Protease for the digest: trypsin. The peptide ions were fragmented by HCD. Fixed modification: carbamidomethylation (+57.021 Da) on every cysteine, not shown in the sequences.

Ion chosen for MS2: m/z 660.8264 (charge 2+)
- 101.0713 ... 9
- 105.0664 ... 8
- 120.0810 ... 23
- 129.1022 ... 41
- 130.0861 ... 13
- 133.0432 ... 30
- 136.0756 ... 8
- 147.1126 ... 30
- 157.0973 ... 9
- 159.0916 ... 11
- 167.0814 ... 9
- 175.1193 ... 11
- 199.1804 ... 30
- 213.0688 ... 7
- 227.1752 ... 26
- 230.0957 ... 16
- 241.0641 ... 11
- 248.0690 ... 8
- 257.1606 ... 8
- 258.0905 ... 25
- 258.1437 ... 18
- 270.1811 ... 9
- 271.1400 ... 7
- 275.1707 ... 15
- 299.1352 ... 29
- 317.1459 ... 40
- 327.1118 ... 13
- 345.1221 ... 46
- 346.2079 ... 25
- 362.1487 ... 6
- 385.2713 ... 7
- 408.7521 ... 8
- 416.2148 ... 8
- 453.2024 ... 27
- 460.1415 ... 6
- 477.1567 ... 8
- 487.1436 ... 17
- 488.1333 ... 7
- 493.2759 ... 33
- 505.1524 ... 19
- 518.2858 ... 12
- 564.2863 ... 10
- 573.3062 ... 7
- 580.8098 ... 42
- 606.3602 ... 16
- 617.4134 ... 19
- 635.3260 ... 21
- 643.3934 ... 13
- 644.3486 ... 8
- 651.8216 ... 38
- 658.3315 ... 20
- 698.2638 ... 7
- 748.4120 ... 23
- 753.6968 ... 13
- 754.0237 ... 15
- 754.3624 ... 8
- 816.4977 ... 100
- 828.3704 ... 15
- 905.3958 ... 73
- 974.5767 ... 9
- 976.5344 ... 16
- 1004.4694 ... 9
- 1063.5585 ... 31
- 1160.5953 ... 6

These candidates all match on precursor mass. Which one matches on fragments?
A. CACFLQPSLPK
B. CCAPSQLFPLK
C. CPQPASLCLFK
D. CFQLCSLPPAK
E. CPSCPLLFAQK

CPSCPLLFAQK, choice E. Matching the b and y ions to the spectrum gives 3 for A, 4 for B, 6 for C, 3 for D and 14 for E.

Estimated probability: 99%
Peak labels:
ion	m/z
y1	147.1126
y2	275.1707
y3	346.2079
y4	493.2759
y5	606.3602
y7	816.4977
y7 2+	408.7521
y8	976.5344
y9	1063.5585
y10 2+	580.8098
b2	258.0905
b3	345.1221
b4	505.1524
b7	828.3704
y1-H2O	129.1022
y1-NH3	130.0861
y2-H2O	257.1606
y2-NH3	258.1437
b3-H2O	327.1118
b4-H2O	487.1436
a1	133.0432
a2	230.0957
a4	477.1567
parent-H2O 2+	651.8216
int. LL-CO	199.1804
int. LL	227.1752
int. SC	248.0690
immonium Q	101.0713
immonium F	120.0810